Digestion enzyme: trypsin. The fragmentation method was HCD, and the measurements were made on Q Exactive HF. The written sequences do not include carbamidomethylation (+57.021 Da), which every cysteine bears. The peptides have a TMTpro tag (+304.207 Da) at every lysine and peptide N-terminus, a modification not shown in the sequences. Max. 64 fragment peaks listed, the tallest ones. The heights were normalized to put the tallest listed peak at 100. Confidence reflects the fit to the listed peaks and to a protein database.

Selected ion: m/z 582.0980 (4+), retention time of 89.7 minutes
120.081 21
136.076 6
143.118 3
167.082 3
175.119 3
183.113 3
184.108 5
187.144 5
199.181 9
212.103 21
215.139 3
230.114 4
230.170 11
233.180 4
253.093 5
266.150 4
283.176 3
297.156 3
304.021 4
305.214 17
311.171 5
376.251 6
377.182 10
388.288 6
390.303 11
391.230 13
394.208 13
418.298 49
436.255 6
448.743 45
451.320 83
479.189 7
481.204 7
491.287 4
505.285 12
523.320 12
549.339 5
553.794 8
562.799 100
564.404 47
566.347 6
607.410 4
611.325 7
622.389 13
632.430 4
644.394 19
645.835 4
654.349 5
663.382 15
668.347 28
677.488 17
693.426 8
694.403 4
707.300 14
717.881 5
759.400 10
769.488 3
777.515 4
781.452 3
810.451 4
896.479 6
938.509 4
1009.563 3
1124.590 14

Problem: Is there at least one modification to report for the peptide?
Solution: None.

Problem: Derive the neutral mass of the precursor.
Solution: It is 2324.363 Da, since (m/z − 1.00728) × 4 gives that value.

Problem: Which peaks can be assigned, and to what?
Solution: internal PN-CO = 184.11, internal TI-CO = 187.14, internal PN = 212.10, internal TI = 215.14, internal HD = 253.09, intact tag = 305.21, internal PNV = 311.17, a1 = 390.30, b4²⁺ = 391.23, b1 = 418.30, b5²⁺ = 448.74, y1 = 451.32, internal PEHD = 479.19, internal HDLD = 481.20, b6²⁺ = 505.29, b7-H2O²⁺ = 553.79, b7²⁺ = 562.80, y2 = 564.40, b8²⁺ = 611.33, b3 = 644.39, b9²⁺ = 668.35, y3 = 677.49, internal PEHDLD = 707.30, b10²⁺ = 717.88, b11-H2O²⁺ = 759.40, b4 = 781.45, b5 = 896.48, b6 = 1009.56, b7 = 1124.59

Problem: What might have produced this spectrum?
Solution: IPEHDLDPNVTIILK (prob. 99%)

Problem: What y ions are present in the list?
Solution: y1, y2 and y3.

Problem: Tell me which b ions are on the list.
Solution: b1, b3, b4, b5, b6, b7, b8, b9 and b10.

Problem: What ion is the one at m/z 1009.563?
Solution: m/z 1009.563 is b6: the first 6 residues (IPEHDL), charge 1+.